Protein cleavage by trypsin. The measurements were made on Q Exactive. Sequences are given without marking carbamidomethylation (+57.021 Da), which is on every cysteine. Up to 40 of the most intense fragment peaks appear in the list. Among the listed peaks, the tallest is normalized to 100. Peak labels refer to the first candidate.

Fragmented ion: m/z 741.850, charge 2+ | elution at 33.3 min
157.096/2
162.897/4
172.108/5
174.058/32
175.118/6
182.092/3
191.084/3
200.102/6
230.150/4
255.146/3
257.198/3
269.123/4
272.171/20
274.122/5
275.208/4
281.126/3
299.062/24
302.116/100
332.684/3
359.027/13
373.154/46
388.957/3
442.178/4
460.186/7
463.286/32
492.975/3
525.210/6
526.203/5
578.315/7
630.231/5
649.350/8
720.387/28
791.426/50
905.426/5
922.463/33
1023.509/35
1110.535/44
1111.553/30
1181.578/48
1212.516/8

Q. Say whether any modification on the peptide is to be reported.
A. Yes. Modification list: acetylation on the N-terminus.

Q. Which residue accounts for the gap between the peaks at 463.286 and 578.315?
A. The spacing comes out at 115.029. That corresponds to aspartate (D), residue mass 115.027.

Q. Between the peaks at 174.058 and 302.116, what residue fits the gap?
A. The step is 128.058; glutamine (Q) has residue mass 128.059 and matches it.

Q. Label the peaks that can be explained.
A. y2 +KK at 275.208, y4 +ST at 463.286, y5 +D at 578.315, y6 +A at 649.350, y7 +A at 720.387, y8 +A at 791.426, y9 +M at 922.463, y10 +T at 1023.509, y11 +S at 1110.535, y12 +A at 1181.578, b1 +(ac)-M at 174.058, b2 +Q at 302.116, b3 +A at 373.154, b4 +S at 460.186, y2-H2O at 257.198, b4-H2O at 442.178, a2 at 274.122, internal-QA-CO at 172.108, internal-QA at 200.102, internal-TK at 230.150

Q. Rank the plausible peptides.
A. (ac)-MQASTMAAADSTKK (prob. 0.99)